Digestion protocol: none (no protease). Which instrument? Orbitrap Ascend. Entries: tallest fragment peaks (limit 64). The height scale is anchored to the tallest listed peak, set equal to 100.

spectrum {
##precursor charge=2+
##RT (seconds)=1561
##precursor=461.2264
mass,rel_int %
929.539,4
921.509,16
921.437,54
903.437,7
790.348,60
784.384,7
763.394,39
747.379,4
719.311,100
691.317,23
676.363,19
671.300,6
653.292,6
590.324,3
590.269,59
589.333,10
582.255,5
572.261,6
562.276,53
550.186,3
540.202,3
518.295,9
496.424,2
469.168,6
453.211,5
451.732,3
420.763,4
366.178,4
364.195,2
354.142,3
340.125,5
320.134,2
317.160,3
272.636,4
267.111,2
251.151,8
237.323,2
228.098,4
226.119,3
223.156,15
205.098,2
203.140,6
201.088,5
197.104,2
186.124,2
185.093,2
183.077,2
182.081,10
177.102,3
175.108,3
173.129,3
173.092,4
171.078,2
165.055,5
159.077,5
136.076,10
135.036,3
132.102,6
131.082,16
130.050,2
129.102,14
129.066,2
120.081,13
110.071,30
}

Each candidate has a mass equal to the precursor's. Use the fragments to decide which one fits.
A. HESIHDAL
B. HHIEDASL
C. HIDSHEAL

Answer C: HIDSHEAL. Matched fragment ions of the b and y series: 7 for A, 3 for B and 10 for C.

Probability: 0.99
Peak assignments:
y(1)	132.10
y(2)	203.14
y(6)	671.30
y(7)	784.38
b(2)	251.15
b(3)	366.18
b(4)	453.21
b(5)	590.27
b(6)	719.31
b(7)	790.35
y(4)-H2O²⁺	226.12
y(6)-H2O	653.29
b(5)-H2O	572.26
a(2)	223.16
a(5)	562.28
a(6)	691.32
internal EA-CO	173.09
internal EA-H2O	183.08
internal EA	201.09
internal HE	267.11
internal DSH	340.13
internal SHE	354.14
internal DSHE	469.17
Imm-H	110.07
Likely interfering peptide: SASSATREL (2+), giving b(2) 159.08, y(4) 518.30, y(5) 589.33, y(6) 676.36, y(7) 763.39